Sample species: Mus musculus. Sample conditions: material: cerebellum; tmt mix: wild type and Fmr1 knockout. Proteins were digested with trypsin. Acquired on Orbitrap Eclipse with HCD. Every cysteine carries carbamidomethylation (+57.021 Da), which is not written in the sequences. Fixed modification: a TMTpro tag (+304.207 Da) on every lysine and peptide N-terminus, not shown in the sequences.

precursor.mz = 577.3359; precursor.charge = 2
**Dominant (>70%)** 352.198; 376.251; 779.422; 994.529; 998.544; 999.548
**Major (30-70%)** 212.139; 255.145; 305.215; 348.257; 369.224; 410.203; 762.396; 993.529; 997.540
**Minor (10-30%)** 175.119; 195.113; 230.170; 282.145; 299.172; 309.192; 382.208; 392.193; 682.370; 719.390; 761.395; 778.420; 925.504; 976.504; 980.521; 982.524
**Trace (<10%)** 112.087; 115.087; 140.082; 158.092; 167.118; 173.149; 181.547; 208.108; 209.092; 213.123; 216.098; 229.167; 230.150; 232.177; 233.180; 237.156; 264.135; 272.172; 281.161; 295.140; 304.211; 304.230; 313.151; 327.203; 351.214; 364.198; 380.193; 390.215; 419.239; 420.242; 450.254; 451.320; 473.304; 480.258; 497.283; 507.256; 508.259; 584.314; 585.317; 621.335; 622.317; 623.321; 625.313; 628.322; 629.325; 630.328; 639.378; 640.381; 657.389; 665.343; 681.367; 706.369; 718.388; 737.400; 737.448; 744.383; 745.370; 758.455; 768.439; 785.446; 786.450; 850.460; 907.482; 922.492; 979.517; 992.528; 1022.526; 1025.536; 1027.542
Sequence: APPSQPPR
Assignment confidence: 99%
PTMs: only the fixed ones | Molecular formula: C45[13C]7H85N13[15N]2O14 | Error: -0.3 ppm | Intensity explained: 36% | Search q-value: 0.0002 | From protein: Contactin-1 (Cntn1, P12960) | Residues whose order the peaks leave open: none
Peak identities:
376.25  b1
352.20  y3-NH3
410.20  int. PPSQ
369.22  y3
348.26  a1
255.15  y2-NH3
305.22  tag ion
175.12  y1
778.42  y7
282.15  int. PPS
761.40  y7-NH3
681.37  y6
272.17  y2
313.15  int. PSQ
497.28  y4
264.14  int. PPS-H2O
473.30  b2
112.09  imm. R-NH3
295.14  int. PSQ-H2O
657.39  b4
351.21  y3-H2O
785.45  b5
507.26  int. PPSQP
158.09  y1-NH3
639.38  b4-H2O
584.31  y5
480.26  y4-NH3